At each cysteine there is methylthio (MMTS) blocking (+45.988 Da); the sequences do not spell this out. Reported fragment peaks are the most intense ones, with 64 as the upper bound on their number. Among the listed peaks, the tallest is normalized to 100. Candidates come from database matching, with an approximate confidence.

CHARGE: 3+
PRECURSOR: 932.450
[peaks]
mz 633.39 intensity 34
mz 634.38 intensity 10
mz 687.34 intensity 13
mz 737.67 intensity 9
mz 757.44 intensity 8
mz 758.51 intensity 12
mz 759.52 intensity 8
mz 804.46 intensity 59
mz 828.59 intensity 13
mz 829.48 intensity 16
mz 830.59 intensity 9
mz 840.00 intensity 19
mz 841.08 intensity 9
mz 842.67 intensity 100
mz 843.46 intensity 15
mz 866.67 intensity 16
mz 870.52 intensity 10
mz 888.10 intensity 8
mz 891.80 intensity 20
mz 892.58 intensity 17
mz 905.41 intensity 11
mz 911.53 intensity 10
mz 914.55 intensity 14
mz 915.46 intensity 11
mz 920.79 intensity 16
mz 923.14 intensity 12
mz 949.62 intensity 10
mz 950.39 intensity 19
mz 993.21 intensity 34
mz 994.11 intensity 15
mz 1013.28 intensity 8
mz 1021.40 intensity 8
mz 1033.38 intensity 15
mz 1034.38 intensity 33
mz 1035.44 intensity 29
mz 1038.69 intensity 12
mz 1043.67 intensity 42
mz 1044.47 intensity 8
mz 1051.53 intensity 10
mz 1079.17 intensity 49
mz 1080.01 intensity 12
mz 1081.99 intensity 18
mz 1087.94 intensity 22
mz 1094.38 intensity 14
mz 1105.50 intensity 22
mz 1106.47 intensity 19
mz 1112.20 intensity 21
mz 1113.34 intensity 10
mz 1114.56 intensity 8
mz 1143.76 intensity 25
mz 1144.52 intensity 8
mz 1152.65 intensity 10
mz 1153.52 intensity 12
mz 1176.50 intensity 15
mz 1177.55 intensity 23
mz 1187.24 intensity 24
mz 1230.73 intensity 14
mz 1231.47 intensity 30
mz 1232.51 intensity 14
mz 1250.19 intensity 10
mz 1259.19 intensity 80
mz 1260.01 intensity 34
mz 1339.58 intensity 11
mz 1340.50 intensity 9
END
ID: FMGSSEATSDVPLNKPLADSDPELFK (99%)
Mods: none; Elemental formula: C123H191N29O43S; Calculated mass: 2794.3371 Da; Share of listed intensity explained: 44%; Source protein: Serine hydroxymethyltransferase (BEMITA_LOCUS12889, A0A7S5HGG8); Protein's organism: Bemisia tabaci; Measured neutral mass: 2794.328 Da; Cleavage: one end was not made by the enzyme
Fragment annotation: y5 633.39, y5 isotope 634.38, y15++ 842.67, b17++ 888.10, y17++ 949.62, y8 950.39, y18++ 993.21, b10 1013.28, y9 1021.40, y19++ 1043.67, y20++ 1079.17, b21++ 1081.99, b11-H2O 1094.38, y21++ 1143.76, y22++ 1187.24, y23++ 1230.73, y11 1231.47, y11 isotope 1232.51, y24++ 1259.19

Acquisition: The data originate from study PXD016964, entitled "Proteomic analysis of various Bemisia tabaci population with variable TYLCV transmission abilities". Species of origin: Bemisia tabaci. Digestion of the proteins employed trypsin. Spectrometer: LTQ Orbitrap Velos. Low-resolution MS/MS; allow 0.5 m/z on fragment masses.